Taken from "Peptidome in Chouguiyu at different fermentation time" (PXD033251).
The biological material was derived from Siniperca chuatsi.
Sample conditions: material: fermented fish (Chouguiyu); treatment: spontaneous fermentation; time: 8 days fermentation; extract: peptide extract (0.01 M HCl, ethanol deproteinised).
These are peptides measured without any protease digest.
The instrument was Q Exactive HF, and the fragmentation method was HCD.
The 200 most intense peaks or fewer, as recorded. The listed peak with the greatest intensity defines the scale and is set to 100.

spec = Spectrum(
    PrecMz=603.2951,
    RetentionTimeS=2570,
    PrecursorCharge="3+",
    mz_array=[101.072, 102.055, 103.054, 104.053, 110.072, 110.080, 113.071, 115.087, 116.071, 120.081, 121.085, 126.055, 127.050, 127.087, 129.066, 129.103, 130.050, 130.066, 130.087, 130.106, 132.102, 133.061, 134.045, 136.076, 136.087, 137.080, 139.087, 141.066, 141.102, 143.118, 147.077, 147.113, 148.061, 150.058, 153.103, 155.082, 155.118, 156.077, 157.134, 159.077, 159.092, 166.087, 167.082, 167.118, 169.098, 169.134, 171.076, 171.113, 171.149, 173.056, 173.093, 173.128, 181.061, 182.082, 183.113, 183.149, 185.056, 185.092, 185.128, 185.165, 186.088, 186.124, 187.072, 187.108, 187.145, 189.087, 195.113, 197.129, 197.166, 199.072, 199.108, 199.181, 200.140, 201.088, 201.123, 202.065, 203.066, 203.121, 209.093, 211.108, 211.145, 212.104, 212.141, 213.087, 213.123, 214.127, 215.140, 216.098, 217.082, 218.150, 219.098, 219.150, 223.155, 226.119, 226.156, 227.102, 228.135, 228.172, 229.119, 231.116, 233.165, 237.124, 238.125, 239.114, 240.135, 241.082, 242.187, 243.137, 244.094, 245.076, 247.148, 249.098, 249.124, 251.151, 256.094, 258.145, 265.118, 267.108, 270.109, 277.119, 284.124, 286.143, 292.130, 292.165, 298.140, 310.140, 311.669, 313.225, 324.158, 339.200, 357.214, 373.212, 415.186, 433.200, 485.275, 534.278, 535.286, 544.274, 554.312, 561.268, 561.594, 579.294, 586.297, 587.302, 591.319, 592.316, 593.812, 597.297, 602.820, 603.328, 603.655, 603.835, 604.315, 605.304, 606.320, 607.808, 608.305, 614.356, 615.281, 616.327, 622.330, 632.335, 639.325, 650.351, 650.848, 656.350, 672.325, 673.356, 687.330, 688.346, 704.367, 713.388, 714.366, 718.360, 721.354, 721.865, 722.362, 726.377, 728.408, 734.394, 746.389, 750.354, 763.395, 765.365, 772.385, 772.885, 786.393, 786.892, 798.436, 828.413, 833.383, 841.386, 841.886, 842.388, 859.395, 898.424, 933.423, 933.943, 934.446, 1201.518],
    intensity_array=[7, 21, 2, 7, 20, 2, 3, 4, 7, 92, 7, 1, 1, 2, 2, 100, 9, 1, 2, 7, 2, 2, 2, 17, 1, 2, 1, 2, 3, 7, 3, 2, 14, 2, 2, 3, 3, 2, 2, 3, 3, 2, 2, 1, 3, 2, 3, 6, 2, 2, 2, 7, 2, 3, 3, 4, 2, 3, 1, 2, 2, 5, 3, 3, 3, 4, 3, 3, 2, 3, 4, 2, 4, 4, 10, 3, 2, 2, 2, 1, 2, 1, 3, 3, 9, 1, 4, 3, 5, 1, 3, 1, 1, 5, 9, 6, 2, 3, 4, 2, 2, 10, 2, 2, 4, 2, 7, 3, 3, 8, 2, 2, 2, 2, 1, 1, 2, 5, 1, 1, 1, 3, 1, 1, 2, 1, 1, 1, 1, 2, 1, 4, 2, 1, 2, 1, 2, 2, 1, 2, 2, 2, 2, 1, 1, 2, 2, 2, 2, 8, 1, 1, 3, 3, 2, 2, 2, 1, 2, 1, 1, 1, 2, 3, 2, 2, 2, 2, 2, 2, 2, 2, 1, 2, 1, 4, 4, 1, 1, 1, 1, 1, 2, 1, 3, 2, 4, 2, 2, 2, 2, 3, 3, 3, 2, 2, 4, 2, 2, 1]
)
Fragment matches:
237.124,y(2) +FA
561.268,y(11)(2+)
242.187,b(2) +LK
313.225,b(3) +A
485.275,b(5) +GD
243.137,b(5)(2+)
687.330,b(7) +SD
859.395,b(9) +GD
579.294,b(12)(2+) +GKI
607.808,b(13)(2+) +G
721.865,b(15)(2+) +ID
786.393,b(16)(2+) +E
597.297,p-18(3+)
244.094,internal AGD
286.143,internal GID
415.186,internal GIDE
102.055,imm(E)
120.081,imm(F)
121.085,imm(F)+i
238.125,y(2)+i
608.305,b(13)(2+)+i
722.362,b(15)(2+)+i
786.892,b(16)(2+)+i
Proposed peptide: LKAGDSDGDGKIGIDEFA
Estimated probability: 90%
Other candidates: none
Modifications: none | Chemical formula: C77H122N20O30 | Calculated monoisotopic mass: 1806.8636 Da | Bond coverage: 9 of 17 | Neutral mass: 1806.863 Da | Stretches of unproven order: L1-K2, G4-D5, S6-D7, G8-D9, G10-I12, I14-D15, F17-A18